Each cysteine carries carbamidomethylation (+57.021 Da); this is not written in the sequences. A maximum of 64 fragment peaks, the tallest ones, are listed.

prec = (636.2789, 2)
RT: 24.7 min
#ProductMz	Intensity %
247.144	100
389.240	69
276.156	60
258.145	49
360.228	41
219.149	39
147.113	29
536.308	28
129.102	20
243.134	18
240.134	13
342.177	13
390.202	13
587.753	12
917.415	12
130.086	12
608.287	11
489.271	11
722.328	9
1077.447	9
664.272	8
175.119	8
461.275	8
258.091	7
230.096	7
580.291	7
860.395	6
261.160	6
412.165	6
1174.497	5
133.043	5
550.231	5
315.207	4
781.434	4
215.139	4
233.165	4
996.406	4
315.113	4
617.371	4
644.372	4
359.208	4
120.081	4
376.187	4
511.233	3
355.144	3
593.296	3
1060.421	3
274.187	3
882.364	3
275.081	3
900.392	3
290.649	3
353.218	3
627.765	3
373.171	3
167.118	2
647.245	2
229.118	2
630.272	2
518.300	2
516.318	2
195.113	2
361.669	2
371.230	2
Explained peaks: y2 (276.156) | y2-H2O (258.145) | y1 (147.113) | y1-H2O (129.102) | y3 (390.202) | y10 2+ (587.753) | y8 (917.415) | y1-NH3 (130.086) | b6 (608.287) | b7 (722.328) | y9 (1077.447) | y5 (664.272) | a6 (580.291) | y7 (860.395) | b4 (412.165) | y10 (1174.497) | immonium C(cam) (133.043) | y4 (550.231) | b9 (996.406) | int PCG (315.113) | int PCGPV (511.233) | b3 (355.144) | y9-NH3 (1060.421) | b8 (882.364) | y8-NH3 (900.392) | parent-NH3 2+ (627.765) | y3-NH3 (373.171) | a2 (167.118) | y5-NH3 (647.245) | b2 (195.113)
What it could be:
1) PPCGPVNCNEK: 99%
Monoisotopic mass: 1270.5434 Da | Mass error: -0.2 ppm | Explained intensity: 42% | Bonds covered: 9 of 10 | Organism: Homo sapiens | Order not fixed by the main ion series: P5-V6

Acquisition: Source species: Homo sapiens. The sample: clinical group: histologically normal; time: adult; material: CD4+ T cells; extract: basic reversed-phase peptide fractionation; method: basic reversed-phase fractionation, LTQ Orbitrap Elite; fraction: 08. The fragments were produced by HCD.